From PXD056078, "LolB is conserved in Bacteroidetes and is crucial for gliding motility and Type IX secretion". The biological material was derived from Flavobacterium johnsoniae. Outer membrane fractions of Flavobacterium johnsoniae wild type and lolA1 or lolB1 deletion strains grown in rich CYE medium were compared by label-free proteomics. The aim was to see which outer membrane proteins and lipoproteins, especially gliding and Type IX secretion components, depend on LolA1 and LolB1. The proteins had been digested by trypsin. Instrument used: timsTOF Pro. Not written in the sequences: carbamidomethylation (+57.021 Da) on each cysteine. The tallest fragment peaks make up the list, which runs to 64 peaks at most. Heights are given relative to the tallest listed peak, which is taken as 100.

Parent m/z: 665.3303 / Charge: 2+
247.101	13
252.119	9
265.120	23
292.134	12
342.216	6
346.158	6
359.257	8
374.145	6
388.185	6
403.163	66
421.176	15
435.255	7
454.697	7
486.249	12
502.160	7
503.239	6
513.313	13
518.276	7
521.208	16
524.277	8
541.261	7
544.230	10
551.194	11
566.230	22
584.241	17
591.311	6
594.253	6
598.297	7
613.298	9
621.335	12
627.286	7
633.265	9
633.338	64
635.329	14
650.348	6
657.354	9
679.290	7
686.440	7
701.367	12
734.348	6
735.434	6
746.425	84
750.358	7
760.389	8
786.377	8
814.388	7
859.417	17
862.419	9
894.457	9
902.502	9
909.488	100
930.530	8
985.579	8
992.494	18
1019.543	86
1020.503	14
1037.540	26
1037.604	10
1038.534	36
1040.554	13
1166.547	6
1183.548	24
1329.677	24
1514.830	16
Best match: EYQYLNCVLK
Est. probability: 0.99
Precursor neutral mass: 1328.646 Da
Order not shown by the fragments: E1-Y2, N6-L9
Peak annotations: a2 (265.120), b3-H2O (403.163), b3 (421.176), b4-H2O (566.230), b4 (584.241), y5 (633.338), y6 (746.425), y7 (909.488), y8-NH3 (1020.503), y8 (1037.540), b9 (1183.548)